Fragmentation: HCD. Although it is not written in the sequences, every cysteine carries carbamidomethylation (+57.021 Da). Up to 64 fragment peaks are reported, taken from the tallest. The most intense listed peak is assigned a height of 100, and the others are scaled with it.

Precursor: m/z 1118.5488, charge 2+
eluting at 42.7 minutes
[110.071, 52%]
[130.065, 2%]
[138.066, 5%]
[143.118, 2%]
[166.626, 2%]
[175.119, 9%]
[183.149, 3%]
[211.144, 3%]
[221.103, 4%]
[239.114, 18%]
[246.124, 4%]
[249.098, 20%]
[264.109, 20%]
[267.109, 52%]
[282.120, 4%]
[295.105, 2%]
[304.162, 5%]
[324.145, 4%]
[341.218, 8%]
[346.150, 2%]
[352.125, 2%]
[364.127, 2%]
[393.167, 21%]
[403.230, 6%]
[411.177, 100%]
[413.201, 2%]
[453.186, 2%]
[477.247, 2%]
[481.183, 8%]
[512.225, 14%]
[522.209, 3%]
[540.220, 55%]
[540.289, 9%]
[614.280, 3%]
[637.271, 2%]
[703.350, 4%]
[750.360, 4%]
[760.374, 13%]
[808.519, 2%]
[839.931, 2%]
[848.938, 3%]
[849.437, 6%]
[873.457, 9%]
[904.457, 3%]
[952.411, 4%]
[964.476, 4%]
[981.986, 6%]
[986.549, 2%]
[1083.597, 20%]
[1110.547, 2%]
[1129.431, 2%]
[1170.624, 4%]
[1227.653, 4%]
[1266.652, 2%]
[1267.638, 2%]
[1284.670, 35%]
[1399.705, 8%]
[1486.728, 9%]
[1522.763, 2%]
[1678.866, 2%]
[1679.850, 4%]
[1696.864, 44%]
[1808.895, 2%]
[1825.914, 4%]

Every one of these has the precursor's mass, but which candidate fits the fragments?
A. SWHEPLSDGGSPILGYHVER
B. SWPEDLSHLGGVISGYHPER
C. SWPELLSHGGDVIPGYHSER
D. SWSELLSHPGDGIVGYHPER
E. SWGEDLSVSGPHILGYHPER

It's A: SWHEPLSDGGSPILGYHVER. Matches among the b and y ions: 23 for A, 5 for B, 3 for C, 3 for D and 3 for E.

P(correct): 99%
Marked peaks:
- imm(H), 110.071
- y1, 175.119
- PL-28 internal, 183.149
- PL internal, 211.144
- HE-28 internal, 239.114
- a2, 246.124
- HE-18 internal, 249.098
- HE internal, 267.109
- y2, 304.162
- WH internal, 324.145
- b3-18, 393.167
- y3, 403.230
- b3, 411.177
- PLSD internal, 413.201
- WHE internal, 453.186
- HEPL internal, 477.247
- a4, 512.225
- b4-18, 522.209
- b4, 540.220
- y4, 540.289
- b5, 637.271
- y5, 703.350
- b6, 750.360
- y6, 760.374
- y16-18^2, 839.931
- y16^2, 848.938
- y7, 873.457
- y17-18^2, 904.457
- b8, 952.411
- y18^2, 981.986
- y8, 986.549
- y9, 1083.597
- y10, 1170.624
- y11, 1227.653
- y12-18, 1266.652
- y12-17, 1267.638
- y12, 1284.670
- y13, 1399.705
- y14, 1486.728
- y16-18, 1678.866
- y16-17, 1679.850
- y16, 1696.864
- y17-17, 1808.895
- y17, 1825.914